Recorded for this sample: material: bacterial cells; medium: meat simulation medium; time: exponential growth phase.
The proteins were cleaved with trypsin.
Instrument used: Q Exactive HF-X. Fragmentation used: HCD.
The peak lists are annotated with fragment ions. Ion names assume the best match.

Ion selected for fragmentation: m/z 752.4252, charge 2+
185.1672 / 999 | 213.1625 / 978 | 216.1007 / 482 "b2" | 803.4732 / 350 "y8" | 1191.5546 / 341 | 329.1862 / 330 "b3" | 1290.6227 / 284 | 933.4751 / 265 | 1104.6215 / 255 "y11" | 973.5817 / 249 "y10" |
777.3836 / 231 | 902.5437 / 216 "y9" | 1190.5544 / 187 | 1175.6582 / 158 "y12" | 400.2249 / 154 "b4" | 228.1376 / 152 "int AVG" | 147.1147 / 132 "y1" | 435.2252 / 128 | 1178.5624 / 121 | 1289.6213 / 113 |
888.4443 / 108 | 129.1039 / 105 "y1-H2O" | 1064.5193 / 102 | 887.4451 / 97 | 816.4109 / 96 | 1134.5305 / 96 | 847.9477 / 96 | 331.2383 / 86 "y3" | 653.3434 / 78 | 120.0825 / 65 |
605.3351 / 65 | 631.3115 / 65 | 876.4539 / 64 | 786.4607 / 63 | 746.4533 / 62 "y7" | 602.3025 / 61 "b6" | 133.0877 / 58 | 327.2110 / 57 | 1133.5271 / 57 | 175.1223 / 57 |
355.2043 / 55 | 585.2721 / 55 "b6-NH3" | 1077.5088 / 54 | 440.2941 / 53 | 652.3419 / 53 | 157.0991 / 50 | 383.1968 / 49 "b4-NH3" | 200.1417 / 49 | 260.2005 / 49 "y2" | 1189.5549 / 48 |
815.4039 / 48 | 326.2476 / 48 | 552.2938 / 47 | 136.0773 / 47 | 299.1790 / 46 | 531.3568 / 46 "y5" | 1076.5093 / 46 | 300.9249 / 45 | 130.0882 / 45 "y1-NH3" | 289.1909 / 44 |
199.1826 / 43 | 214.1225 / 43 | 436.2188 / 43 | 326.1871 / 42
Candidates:
#1 TNLAMAVGSQSIALK, 0.99
Calculated monoisotopic mass: 1502.8127 Da
Explained intensity: 34%
Bonds covered: 11 of 14
Measured neutral mass: 1502.836 Da